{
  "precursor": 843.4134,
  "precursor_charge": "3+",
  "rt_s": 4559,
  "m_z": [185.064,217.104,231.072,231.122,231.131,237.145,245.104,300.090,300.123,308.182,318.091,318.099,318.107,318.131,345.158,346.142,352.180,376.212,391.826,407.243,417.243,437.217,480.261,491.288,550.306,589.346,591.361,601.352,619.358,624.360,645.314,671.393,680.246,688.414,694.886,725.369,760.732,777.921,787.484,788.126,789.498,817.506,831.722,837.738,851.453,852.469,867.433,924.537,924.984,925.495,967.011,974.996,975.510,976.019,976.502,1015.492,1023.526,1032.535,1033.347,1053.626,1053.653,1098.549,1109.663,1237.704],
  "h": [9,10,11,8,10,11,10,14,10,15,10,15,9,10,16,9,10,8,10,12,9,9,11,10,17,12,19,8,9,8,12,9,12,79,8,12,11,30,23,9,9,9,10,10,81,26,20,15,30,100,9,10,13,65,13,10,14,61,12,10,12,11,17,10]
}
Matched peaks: 591.36 is y5 | 688.41 is y6 | 787.48 is y7 | 924.54 is y8 | 1109.66 is y10 | 1237.70 is y12 | 619.36 is y12^2 | 777.92 is y15^2 | 851.45 is y16^2 | 924.98 is y17^2 | 975.51 is y18^2 | 1032.54 is y19^2 | 318.09 is b3 | 680.25 is b6 | 671.39 is y6-NH3 | 967.01 is y18-NH3^2 | 1023.53 is y19-H2O^2 | 837.74 is parent-NH3^3
Match: DDSFNTFFSETGAGKHVPRAVFV - very strong, 99%
Modifications: none | Formula: C115H166N30O35 | Monoisotopic mass: 2527.2132 Da | Intensity explained: 41% | Backbone bonds with an ion: 12 of 22 | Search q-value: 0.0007 | Order taken from the database: D1-S3, S9-T11, G12-A13, G14-K15, R19-V23

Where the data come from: rAAV preparations enriched with Urtica dioica lectin at protein level, optionally Asp-N digested and glycopeptides re-enriched with UDA; LC-MS/MS on timsTOF fleX for glycopeptide identification. Recorded for this sample: organism: adeno-associated virus (recombinant vector); strain: AAV serotype 5; material: purified recombinant AAV vector preparation. Protein digestion was performed with Asp-N. Note that the instrument was timsTOF fleX MALDI-2.